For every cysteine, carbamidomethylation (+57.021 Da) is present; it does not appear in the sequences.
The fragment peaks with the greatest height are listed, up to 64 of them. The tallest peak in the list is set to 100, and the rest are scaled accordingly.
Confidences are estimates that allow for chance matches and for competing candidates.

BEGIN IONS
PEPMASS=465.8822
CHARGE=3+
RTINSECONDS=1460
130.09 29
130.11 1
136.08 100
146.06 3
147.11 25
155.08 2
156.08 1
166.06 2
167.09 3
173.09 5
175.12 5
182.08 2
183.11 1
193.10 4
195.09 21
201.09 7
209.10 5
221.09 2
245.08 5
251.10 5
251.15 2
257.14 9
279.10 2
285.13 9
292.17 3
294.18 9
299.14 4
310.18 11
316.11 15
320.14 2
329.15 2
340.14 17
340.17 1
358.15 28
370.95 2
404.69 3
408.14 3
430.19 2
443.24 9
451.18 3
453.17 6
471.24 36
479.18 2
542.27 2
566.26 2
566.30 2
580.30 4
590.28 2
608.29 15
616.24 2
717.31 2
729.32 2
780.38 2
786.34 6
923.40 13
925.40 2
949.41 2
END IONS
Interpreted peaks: 136.08 -> Y immonium, 471.24 -> b4+, 130.09 -> y1-NH3+, 358.15 -> b3+, 147.11 -> y1+, 195.09 -> b2+, 340.14 -> b3-H2O+, 316.11 -> int(AED), 608.29 -> b5+, 923.40 -> b8+, 310.18 -> y2+, 443.24 -> a4+, 201.09 -> int(AE), 453.17 -> int(HAED), 173.09 -> int(AE-CO), 245.08 -> int(ED), 209.10 -> int(HA), 251.10 -> int(DY-CO), 193.10 -> int(GY-CO), 580.30 -> a5+, 292.17 -> y2-H2O+, 408.14 -> int(EDY), 404.69 -> b7++, 167.09 -> a2+, 251.15 -> int(LH), 279.10 -> int(DY), 479.18 -> int(AEDY), 221.09 -> int(GY), 717.31 -> y5+, 925.40 -> y7+, 590.28 -> b5-H2O+, 340.17 -> b6++
Match: HGYLHAEDYYK - 99%
Precursor error: -0.5 ppm; Intensity explained: 83%; Cleavages seen: 9 of 10; Observed mass: 1394.625 Da

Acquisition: Derived from Equus caballus. Recorded for this sample: material: synovial fluid; health: osteoarthritis; extract: ProteoMiner low-abundance protein enrichment, on-bead tryptic digest. Cleaved with trypsin. Spectra from Q Exactive.